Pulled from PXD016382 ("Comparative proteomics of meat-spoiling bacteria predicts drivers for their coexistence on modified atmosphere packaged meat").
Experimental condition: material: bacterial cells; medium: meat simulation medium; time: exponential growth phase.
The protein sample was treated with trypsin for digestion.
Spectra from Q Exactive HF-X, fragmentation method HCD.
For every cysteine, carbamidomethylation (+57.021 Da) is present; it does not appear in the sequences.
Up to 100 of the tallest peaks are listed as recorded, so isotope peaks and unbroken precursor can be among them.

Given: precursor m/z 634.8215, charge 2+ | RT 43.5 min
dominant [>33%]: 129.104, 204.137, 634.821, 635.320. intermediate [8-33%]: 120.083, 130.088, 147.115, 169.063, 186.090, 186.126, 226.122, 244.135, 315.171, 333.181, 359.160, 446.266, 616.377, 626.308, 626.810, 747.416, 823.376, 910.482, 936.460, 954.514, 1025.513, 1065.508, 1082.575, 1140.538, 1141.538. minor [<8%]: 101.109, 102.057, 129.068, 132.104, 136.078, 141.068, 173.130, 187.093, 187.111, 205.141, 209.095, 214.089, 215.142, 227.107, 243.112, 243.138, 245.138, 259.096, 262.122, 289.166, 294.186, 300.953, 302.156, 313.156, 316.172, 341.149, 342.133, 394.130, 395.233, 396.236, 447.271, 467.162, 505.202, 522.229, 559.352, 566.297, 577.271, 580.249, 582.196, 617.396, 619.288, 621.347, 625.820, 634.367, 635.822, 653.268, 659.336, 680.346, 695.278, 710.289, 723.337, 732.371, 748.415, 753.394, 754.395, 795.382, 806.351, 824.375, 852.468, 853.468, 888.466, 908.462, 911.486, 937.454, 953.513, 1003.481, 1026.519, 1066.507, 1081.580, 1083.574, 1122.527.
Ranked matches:
#1 KDDYMGIIEGK	99%
Molecular formula: C55H89N13O19S
Precursor error: +13.1 ppm
Bonds covered: 10 of 10
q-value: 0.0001
Precursor neutral mass: 1267.628 Da
Fragment ions: a1+ = 101.109 | imm(E) = 102.057 | y1-H2O+ = 129.104 | y1-NH3+ = 130.088 | imm(Y) = 136.078 | y1+ = 147.115 | y2-H2O+ = 186.126 | y2-NH3+ = 187.111 | y2+ = 204.137 | y2+ M+1 = 205.141 | internal IE-CO = 215.142 | b2-H2O+ = 226.122 | b2-NH3+ = 227.107 | internal IE = 243.138 | b2+ = 244.135 | b2+ M+1 = 245.138 | internal MGI = 302.156 | y3-H2O+ = 315.171 | y3-H2O+ M+1 = 316.172 | y3+ = 333.181 | b3-H2O+ = 341.149 | b3-NH3+ = 342.133 | b3+ = 359.160 | internal DDY = 394.130 | y4+ = 446.266 | y4+ M+1 = 447.271 | internal DYMG = 467.162 | b4-NH3+ = 505.202 | b4+ = 522.229 | y5+ = 559.352 | y6+ = 616.377 | prec-H2O++ = 625.820 | prec-NH3++ = 626.308 | prec-NH3++ M+1 = 626.810 | prec++ = 634.821 | prec++ M+1 = 635.320 | prec++ M+2 = 635.822 | b5+ = 653.268 | b6+ = 710.289 | y7+ = 747.416 | y7+ M+1 = 748.415 | a7+ = 795.382 | b7-NH3+ = 806.351 | b7+ = 823.376 | b7+ M+1 = 824.375 | a8+ = 908.462 | y8+ = 910.482 | y8+ M+1 = 911.486 | b8+ = 936.460 | y9+ = 1025.513 | y9+ M+1 = 1026.519 | b9+ = 1065.508 | b9+ M+1 = 1066.507 | b10+ = 1122.527 | y10+ = 1140.538 | y10+ M+1 = 1141.538